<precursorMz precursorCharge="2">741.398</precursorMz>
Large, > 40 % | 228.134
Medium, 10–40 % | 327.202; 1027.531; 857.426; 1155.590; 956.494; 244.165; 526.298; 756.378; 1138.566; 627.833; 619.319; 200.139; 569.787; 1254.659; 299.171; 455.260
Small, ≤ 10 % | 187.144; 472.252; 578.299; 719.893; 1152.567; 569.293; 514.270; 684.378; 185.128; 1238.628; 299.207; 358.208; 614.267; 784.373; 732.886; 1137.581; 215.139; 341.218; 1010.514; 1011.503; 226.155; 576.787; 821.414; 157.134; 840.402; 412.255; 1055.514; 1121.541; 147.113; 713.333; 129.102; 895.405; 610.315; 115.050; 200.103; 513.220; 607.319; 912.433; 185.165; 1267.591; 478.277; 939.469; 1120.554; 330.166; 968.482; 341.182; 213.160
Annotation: [(147.113, "y1"), (244.165, "y2"), (358.208, "y3"), (472.252, "y4"), (619.319, "y5"), (756.378, "y6"), (857.426, "y7"), (956.494, "y8"), (1027.531, "y9"), (514.270, "y9++"), (1155.590, "y10"), (578.299, "y10++"), (1254.659, "y11"), (627.833, "y11++"), (684.378, "y12++"), (115.050, "b1"), (228.134, "b2"), (327.202, "b3"), (455.260, "b4"), (526.298, "b5"), (1238.628, "b11"), (129.102, "y1-H2O"), (226.155, "y2-H2O"), (341.182, "y3-NH3"), (840.402, "y7-NH3"), (939.469, "y8-NH3"), (1010.514, "y9-NH3"), (1137.581, "y10-H2O"), (1138.566, "y10-NH3"), (569.293, "y10-H2O++"), (569.787, "y10-NH3++"), (200.139, "a2"), (299.207, "a3"), (732.886, "prec-NH3++"), (185.165, "IV-CO internal"), (200.103, "QA internal"), (213.160, "IV internal"), (299.171, "VQA internal"), (341.218, "IVQ internal"), (412.255, "IVQA internal"), (513.220, "HFNN internal")]
Best candidate: (+43.01)-AIVQAVTHFNNPK (90%)
Elemental formula: C66H104N20O19
Share of listed intensity explained: 85%
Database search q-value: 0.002
Protein match: pyridoxal 5'-phosphate synthase (glutamine hydrolyzing) (A0A0F7SIU1)

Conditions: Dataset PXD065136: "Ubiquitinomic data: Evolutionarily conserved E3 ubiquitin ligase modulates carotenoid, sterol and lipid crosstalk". In terms of species, the sample is from Phaffia rhodozyma. Conditions of this sample: strain: CBS 6938; genotype: wild type; material: cells; time: 12 h culture; extract: K-ε-GG ubiquitin remnant peptide enrichment. Protease for the digest: trypsin. Peptides were fragmented with HCD and the spectra were recorded on Q Exactive HF-X.